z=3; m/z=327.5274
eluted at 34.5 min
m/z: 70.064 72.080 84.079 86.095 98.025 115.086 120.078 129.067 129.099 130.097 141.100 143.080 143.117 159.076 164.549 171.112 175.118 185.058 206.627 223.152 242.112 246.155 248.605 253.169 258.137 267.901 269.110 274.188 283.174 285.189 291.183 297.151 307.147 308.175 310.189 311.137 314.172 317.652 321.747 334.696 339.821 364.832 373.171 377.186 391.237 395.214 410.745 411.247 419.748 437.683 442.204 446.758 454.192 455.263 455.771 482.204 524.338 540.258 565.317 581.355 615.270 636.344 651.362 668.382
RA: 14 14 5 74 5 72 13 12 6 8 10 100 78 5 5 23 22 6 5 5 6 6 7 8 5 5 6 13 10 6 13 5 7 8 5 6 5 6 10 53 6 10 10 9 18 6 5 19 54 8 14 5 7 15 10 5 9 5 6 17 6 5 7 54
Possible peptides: {"AAGISGLHVR": 0.99}
PTMs: none
Calculated mass: 979.5563 Da
Precursor error: +4.1 ppm
Bond coverage: 9 of 9
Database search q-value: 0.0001
Precursor neutral mass: 979.560 Da
Order not shown by the fragments: none
Peak annotations: 72.08 (Imm-V) | 86.10 (Imm-L/I) | 115.09 (a2) | 129.07 (internal AG) | 143.08 (b2) | 143.12 (internal GI-CO) | 171.11 (internal GI) | 175.12 (y1) | 274.19 (y2) | 291.18 (y5++) | 334.70 (y6++) | 391.24 (y7++) | 410.75 (y8-H2O++) | 411.25 (y3) | 419.75 (y8++) | 446.76 (y9-NH3++) | 455.26 (y9++) | 524.34 (y4) | 581.36 (y5) | 651.36 (y6-NH3) | 668.38 (y6)

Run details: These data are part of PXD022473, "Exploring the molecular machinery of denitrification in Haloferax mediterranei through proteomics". Organism(s): Haloferax mediterranei ATCC 33500. Recorded for this sample: strain: R-4 (ATCC 33500); material: membrane fraction (detergent micelles); genotype: wild type; treatment: anaerobic with 50 mM nitrate (denitrifying); time: 6 days anaerobic incubation; medium: 20% salt water with 0.5% yeast extract; extract: Triton X-100 solubilised membrane proteins; method: reversed-phase peptide LC, positive ESI QTOF, Auto MS/MS. Digestion enzyme: trypsin. The method of fragmentation was CID.